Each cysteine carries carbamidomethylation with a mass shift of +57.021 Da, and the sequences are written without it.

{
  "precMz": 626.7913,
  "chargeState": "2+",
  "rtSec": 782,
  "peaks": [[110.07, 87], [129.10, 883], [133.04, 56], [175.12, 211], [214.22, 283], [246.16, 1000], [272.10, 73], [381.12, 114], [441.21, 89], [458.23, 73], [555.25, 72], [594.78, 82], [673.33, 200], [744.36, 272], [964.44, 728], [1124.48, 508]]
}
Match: KCGYATNPDAR (secure)
Mods: only the fixed ones; Monoisotopic mass: 1251.5666 Da; Error: +1.1 ppm; Explained intensity: 72%; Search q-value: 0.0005; From protein: EF-hand domain-containing protein (DPMN_078217, A0A9D4BQB1); Protein positions: 50-60; Taxon: Dreissena polymorpha
Fragment assignments: 175.12 is y1; 246.16 is y2; 458.23 is y4; 673.33 is y6; 744.36 is y7; 964.44 is y9; 1124.48 is y10; 441.21 is y4-NH3; 555.25 is y5-NH3; 272.10 is b2-NH3; 381.12 is internal-CGY; 133.04 is imm. C(cam)

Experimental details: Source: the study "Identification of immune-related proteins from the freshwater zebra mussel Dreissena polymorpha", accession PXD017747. The origin of the sample is Dreissena polymorpha. Proteolysis was carried out with trypsin. The instrument was Q Exactive HF.